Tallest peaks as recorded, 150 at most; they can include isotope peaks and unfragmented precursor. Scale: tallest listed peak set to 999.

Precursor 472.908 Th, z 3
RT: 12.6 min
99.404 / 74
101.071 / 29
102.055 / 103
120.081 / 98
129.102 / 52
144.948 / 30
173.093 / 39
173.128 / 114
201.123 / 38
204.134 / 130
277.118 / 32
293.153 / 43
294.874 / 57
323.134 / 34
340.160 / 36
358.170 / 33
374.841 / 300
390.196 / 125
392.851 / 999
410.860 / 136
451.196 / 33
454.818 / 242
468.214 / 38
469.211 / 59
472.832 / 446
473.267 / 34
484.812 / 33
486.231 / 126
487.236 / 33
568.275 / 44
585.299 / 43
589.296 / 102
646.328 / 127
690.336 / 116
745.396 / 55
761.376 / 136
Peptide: QGATQVAATAQGEGK
Probability: 0.99
Could also be: none
Modified residues: none; Chemical formula: C57H97N19O23; Calculated monoisotopic mass: 1415.7005 Da; Matched intensity: 27%; Neutral mass: 1415.702 Da; Order not fixed by the main ion series: Q1-T4, A10-Q11, G12-E13, G14-K15
Labelled peaks:
101.071 a1
102.055 immonium E
129.102 y1-H2O
204.134 y2
340.160 b4-H2O
358.170 b4
390.196 y4
468.214 b5-H2O
486.231 b5
487.236 b5 iso1
568.275 b6-NH3
585.299 b6
589.296 y6
690.336 y7
761.376 y8

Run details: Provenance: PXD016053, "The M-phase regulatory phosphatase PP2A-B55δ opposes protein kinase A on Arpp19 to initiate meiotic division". organism=Xenopus laevis. Peptides were generated by digestion with trypsin. Spectra from Q Exactive Plus.